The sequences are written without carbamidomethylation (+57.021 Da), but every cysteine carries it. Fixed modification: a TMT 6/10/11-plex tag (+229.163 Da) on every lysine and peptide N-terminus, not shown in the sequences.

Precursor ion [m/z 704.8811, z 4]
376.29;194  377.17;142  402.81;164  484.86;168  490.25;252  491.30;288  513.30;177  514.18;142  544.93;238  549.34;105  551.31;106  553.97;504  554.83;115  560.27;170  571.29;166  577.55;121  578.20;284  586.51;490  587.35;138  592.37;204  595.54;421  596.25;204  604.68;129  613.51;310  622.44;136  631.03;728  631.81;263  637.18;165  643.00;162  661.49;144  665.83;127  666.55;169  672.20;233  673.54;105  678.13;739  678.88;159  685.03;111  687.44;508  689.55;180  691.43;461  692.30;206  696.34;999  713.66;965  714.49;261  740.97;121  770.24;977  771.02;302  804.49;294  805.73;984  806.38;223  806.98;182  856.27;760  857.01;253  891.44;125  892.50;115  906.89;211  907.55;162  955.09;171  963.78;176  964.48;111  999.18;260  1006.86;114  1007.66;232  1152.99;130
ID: AVCMLSNTTAIAEAWARLDHK
P(correct): 99%
Chemical formula: C117[13C]8H204N32[15N]2O35S2
Mass error: +2.6 ppm
Explained intensity: 54%
Measured neutral mass: 2815.495 Da
Order taken from the database: A1-C3, A14-D19
Assigned peaks:
y1: 376.29
y2: 513.30
b8^2: 553.97
b3: 560.27
y13^3: 571.29
y8^2: 613.51
b10-H2O^2: 631.03
y9^2: 678.13
b11-H2O^2: 687.44
b4: 691.43
b4 iso1: 692.30
b11^2: 696.34
y10^2: 713.66
y11^2: 770.24
b5: 804.49
y12^2: 805.73
y13^2: 856.27
b6: 891.44
y14^2: 906.89
y15^2: 963.78

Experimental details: In terms of species, the sample is from Homo sapiens. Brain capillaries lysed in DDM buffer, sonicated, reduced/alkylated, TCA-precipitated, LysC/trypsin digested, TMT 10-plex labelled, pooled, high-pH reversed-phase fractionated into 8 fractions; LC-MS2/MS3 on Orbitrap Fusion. The peptides result from digestion with trypsin. The mass spectrometer used was Orbitrap Fusion, with CID as the fragmentation method. Fragment masses are of low resolution, good to about 0.5 m/z.